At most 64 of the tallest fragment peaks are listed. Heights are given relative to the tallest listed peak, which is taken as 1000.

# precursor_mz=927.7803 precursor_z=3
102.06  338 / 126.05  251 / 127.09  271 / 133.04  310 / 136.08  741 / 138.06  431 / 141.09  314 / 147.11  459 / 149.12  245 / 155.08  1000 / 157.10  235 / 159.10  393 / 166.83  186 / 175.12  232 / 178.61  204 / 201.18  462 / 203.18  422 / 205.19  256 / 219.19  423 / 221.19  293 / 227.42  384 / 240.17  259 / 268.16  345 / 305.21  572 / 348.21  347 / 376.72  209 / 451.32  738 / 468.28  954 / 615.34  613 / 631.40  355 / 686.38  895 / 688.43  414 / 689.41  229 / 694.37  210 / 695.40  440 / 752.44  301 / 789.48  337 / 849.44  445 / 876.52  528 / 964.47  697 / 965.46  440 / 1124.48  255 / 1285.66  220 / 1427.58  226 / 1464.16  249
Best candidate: [+304.2054]-YFAYDC[+57.0215]ESSFPGISTGPM[+15.9949]K[+304.2054], 0.99
Molecular formula: C111[13C]14H185N27[15N]2O38S2
Calculated mass: 2780.3287 Da
Precursor error: -3.5 ppm
Intensity explained: 47%
Bonds covered: 10 of 18
Neutral mass: 2780.319 Da
Residues the ladder does not order: E7-S9, F10-T15, P17-M18
Peak annotations: 451.32 -> y1 | 695.40 -> y3 | 348.21 -> y3^2+ | 752.44 -> y4 | 376.72 -> y4^2+ | 468.28 -> b1 | 615.34 -> b2 | 686.38 -> b3 | 849.44 -> b4 | 964.47 -> b5 | 1124.48 -> b6 | 1427.58 -> b9 | 688.43 -> y4-64 | 789.48 -> y5-64 | 268.16 -> internal-PGI | 102.06 -> immonium E | 133.04 -> immonium C(cam) | 136.08 -> immonium Y

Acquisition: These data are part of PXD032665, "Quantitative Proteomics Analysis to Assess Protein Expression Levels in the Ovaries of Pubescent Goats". Species: Capra hircus. The sample: strain: Anhui white goat; material: ovary; itraq mix: prepubertal and pubertal ovaries. Proteins were proteolysed with trypsin. These spectra were measured on Q Exactive HF.